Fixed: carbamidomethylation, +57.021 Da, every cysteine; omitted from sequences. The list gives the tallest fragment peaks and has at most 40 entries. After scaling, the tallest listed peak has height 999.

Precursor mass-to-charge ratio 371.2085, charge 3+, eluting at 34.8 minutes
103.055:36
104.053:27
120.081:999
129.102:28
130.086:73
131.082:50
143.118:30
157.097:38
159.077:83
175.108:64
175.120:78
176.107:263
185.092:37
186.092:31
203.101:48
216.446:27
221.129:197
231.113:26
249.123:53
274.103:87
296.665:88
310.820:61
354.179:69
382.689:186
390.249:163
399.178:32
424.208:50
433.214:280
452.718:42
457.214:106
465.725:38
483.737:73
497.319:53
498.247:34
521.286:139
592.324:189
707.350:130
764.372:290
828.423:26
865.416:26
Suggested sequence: VALDSEPKPR
Conf.: 90%
Molecular formula: C48H82N14O16 | Calculated mass: 1110.6033 Da | Cleavages seen: 3 of 9 | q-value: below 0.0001 | Protein: Proliferation marker protein Ki-67 (Mki67, E9PVX6) | Observed mass: 1110.604 Da | Stretches of unproven order: V1-L3, D4-E6, P7-P9
Fragment annotation:
103.055:36 unassigned
104.053:27 unassigned
120.081:999 unassigned
129.102:28 unassigned
130.086:73 unassigned
131.082:50 unassigned
143.118:30 a2+
157.097:38 unassigned
159.077:83 unassigned
175.108:64 unassigned
175.120:78 y1+
176.107:263 unassigned
185.092:37 unassigned
186.092:31 unassigned
203.101:48 unassigned
216.446:27 unassigned
221.129:197 unassigned
231.113:26 unassigned
249.123:53 unassigned
274.103:87 unassigned
296.665:88 unassigned
310.820:61 unassigned
354.179:69 unassigned
382.689:186 unassigned
390.249:163 unassigned
399.178:32 unassigned
424.208:50 unassigned
433.214:280 unassigned
452.718:42 unassigned
457.214:106 unassigned
465.725:38 unassigned
483.737:73 unassigned
497.319:53 y4+
498.247:34 unassigned
521.286:139 unassigned
592.324:189 unassigned
707.350:130 unassigned
764.372:290 unassigned
828.423:26 y7+
865.416:26 unassigned
Looks chimeric with: FTTGDAMSKR/3 at m/z 371.85, with 249.123 b2+ | 390.249 y3+ | 521.286 y4+ | 592.324 y5+ | 707.350 y6+ | 764.372 y7+ | 865.416 y8+

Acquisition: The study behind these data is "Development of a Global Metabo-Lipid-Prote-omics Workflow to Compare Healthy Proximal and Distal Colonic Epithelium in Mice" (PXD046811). The sample was prepared from Mus musculus. The sample: genotype: wild type; health: healthy. Digest: trypsin. For these measurements the instrument was Q Exactive HF-X and fragmentation was done by HCD.